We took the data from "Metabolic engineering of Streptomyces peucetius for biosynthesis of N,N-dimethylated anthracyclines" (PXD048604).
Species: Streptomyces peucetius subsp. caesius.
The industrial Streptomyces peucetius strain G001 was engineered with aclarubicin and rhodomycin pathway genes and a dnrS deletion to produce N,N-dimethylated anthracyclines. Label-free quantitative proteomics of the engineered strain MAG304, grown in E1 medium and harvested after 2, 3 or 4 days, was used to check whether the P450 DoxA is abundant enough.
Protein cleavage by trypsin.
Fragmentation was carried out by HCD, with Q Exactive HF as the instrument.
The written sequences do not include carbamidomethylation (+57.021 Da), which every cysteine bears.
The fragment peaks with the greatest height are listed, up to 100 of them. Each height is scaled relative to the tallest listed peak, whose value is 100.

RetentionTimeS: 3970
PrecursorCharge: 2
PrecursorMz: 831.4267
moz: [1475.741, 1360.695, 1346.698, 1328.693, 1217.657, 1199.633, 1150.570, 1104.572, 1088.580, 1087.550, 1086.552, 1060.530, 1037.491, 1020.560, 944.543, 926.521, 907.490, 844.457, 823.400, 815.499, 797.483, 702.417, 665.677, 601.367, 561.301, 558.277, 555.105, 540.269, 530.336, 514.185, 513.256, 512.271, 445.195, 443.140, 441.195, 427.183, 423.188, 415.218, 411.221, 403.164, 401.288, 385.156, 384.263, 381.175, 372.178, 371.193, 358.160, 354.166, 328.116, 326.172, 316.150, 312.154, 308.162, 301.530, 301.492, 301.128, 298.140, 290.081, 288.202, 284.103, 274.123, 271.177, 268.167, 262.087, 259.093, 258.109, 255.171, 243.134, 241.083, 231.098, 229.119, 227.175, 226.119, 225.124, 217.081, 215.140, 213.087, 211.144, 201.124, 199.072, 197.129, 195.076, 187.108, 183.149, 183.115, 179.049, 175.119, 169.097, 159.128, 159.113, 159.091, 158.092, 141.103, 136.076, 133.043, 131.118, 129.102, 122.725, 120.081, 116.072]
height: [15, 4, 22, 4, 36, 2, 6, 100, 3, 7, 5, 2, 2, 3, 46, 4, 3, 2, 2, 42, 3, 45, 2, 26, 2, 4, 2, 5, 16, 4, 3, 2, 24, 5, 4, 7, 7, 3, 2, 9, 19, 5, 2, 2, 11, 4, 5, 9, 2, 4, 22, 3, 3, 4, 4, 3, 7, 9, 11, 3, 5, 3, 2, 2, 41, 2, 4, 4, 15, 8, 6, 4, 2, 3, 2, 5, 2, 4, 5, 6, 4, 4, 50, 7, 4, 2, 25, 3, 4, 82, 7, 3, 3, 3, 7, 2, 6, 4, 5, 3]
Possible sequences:
- SVEELCELTAELLR (99%)
Modified residues: only the fixed ones | Chemical formula: C70H120N18O26S | Mass error: +2.8 ppm | Intensity explained: 80%
Explained peaks:
133.04	imm(C(cam))
158.09	y1-NH3
159.11	a2
169.10	b2-H2O
175.12	y1
187.11	b2
197.13	internal LT-H2O
201.12	internal VE-CO
215.14	internal LT
225.12	internal EL-H2O
227.18	internal LL
229.12	internal VE
231.10	internal EE-CO
241.08	internal EE-H2O
243.13	internal EL
259.09	internal EE
262.09	internal CE-CO
271.18	y2-NH3
274.12	internal LC
288.20	y2
290.08	internal CE
298.14	b3-H2O
316.15	b3
354.17	internal EEL-H2O
358.16	internal VEE
372.18	internal EEL
384.26	y3-NH3
385.16	internal ELC-H2O
401.29	y3
403.16	internal ELC
415.22	internal ELTA
427.18	b4-H2O
445.20	b4
540.27	b5-H2O
558.28	b5
601.37	y5
702.42	y6
797.48	y7-H2O
815.50	y7
944.54	y8
1086.55	y9-H2O
1087.55	y9-NH3
1104.57	y9
1217.66	y10
1328.69	y11-H2O
1346.70	y11
1475.74	y12